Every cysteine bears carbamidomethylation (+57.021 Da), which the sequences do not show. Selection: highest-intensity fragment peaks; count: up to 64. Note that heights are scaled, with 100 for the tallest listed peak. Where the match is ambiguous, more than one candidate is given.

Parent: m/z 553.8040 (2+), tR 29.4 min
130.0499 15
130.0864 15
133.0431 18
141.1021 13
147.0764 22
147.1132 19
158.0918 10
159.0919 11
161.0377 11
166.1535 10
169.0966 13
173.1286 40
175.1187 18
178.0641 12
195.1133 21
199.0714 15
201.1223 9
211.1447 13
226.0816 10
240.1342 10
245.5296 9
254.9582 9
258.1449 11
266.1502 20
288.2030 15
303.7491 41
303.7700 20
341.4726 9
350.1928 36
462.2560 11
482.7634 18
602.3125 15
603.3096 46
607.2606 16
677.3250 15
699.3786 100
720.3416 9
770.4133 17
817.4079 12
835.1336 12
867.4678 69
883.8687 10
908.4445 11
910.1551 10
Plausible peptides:
1. AAPPAPGGAELR, near certain, 99%
Molecular formula: C48H79N15O15
Share of listed intensity explained: 37%
Cleavages seen: 6 of 11
Protein: Endonuclease domain containing 1 (ENDOD1, F6RVV9)
Residues: 83-94
Neutral mass: 1105.593 Da
Residues whose order the peaks leave open: P6-E10
Peaks accounted for: [(175.1187, "y1 +R"), (288.2030, "y2 +L"), (699.3786, "y7"), (350.1928, "y7 2+"), (770.4133, "y8 +A"), (867.4678, "y9 +P"), (482.7634, "y10 2+ +P"), (240.1342, "b3 +AAP"), (158.0918, "y1-NH3"), (266.1502, "internal APP")]

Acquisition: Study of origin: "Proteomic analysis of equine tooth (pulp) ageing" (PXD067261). organism=Equus caballus. Label-free proteomics of horse cheek tooth dental pulp to characterise protein changes with ageing and dental disease. Teeth came from mature adult, old healthy and diseased (apical infection) horses, with old healthy teeth as age-matched controls for disease. Conditions of this sample: material: dental pulp of cheek tooth; extract: guanidine hydrochloride extract. Peptides were generated by digestion with trypsin. Run on Q Exactive HF.